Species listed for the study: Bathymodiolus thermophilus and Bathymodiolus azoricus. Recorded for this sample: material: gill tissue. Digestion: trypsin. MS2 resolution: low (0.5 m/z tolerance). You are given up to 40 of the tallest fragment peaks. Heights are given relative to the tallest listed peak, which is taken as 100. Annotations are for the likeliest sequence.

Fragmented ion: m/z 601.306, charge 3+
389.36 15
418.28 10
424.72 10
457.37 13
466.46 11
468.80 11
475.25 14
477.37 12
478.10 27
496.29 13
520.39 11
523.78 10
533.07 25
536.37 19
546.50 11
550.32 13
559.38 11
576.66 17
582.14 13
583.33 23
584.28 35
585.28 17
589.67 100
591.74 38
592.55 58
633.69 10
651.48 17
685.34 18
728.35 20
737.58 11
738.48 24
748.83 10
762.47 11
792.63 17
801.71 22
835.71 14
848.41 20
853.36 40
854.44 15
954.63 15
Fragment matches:
389.36: y3 +TIR
536.37: y4 +F
651.48: y5 +D
738.48: y6 +S
853.36: y7 +N(+0.98)
954.63: y8 +T
478.10: y8^2
559.38: y9^2 +Y
737.58: y13^2
801.71: y14^2 +K
685.34: b7
848.41: b8 +Y
424.72: b8^2
475.25: b9^2 +T
533.07: b10^2 +N(+0.98)
576.66: b11^2 +S
854.44: y7 13C
Proposed peptide: ISKPSTAYTN(+0.98)SDFTIR (confidence 99%)
Backbone bonds with an ion: 9 of 15
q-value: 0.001
Measured neutral mass: 1800.896 Da
Residues the ladder does not order: I1-S2, P4-A7, T14-R16